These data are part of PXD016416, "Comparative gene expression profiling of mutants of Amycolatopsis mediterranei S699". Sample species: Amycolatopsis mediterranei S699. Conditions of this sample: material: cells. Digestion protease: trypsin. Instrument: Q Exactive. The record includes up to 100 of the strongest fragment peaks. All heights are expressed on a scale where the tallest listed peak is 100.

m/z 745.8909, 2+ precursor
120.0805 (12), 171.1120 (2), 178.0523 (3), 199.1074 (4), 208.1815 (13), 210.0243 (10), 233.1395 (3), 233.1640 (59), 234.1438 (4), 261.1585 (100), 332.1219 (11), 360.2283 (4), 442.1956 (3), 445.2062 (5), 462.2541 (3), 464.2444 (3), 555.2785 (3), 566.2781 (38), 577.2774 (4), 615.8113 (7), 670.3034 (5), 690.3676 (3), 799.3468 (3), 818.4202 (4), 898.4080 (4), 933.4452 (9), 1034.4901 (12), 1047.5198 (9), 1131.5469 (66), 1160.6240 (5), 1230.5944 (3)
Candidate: LFVPTDQLDEVSK, probability 99%
Mods: none | Monoisotopic mass: 1489.7664 Da | Protein: Transcription-repair-coupling factor (mfd, A0A9R0P5Z1) | Order taken from the database: L1-F2, E10-V11, S12-K13
Fragment matches: {"120.0805": "immonium F", "171.1120": "int(PT-CO)", "199.1074": "int(PT)", "233.1640": "a2", "234.1438": "y2", "261.1585": "b2", "360.2283": "b3", "462.2541": "y4", "555.2785": "int(PTDQL)", "566.2781": "y10++", "577.2774": "y5", "615.8113": "y11++", "670.3034": "int(PTDQLD)", "690.3676": "y6", "818.4202": "y7", "933.4452": "y8", "1034.4901": "y9", "1131.5469": "y10"}